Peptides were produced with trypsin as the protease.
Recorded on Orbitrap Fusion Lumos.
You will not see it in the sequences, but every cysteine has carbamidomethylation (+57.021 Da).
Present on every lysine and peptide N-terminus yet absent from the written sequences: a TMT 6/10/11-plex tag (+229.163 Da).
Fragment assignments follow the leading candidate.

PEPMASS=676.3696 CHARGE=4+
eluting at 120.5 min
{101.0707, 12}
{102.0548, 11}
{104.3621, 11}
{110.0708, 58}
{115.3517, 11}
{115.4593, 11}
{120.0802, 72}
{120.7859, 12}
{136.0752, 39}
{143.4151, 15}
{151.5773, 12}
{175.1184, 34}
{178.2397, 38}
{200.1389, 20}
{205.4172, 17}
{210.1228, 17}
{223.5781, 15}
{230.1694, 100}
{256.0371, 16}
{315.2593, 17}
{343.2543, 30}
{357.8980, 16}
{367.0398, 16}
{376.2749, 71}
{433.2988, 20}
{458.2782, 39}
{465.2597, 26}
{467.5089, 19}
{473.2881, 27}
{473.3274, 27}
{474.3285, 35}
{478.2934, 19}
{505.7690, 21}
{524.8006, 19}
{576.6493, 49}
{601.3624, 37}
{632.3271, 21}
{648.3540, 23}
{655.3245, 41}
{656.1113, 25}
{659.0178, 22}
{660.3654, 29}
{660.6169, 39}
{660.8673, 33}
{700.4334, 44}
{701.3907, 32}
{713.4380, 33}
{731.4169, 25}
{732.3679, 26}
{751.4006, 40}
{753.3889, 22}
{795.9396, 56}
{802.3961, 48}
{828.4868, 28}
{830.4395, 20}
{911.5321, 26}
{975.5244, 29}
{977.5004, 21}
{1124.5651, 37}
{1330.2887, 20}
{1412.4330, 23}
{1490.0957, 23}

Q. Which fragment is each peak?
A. 230.1694 -> tag ion, 120.0802 -> imm(F), 110.0708 -> imm(H), 795.9396 -> b10++, 576.6493 -> b11+++, 700.4334 -> y6, 458.2782 -> b2, 660.6169 -> parent-CH4SO++++ isotope, 601.3624 -> y5, 175.1184 -> y1, 660.8673 -> parent-CH4SO++++ 2nd isotope, 343.2543 -> b1, 975.5244 -> b7, 660.3654 -> parent-CH4SO++++, 828.4868 -> y7, 911.5321 -> y8-CH4SO, 731.4169 -> b9++, 315.2593 -> a1, 101.0707 -> imm(Q), 102.0548 -> imm(E)

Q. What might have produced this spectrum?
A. IN[Deamidated]GVFVDKEEHM[Oxidation]QVVDLVR, 98%

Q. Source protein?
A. PDZ domain-containing protein (PDZK1, A0ABI7ZKX1), residues 133 to 151.

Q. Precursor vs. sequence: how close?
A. Using the theoretical m/z of 676.3701, one obtains an error of -0.8 ppm.

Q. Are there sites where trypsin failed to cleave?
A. 1 altogether: after K8.

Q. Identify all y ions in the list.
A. y1, y5, y6 and y7.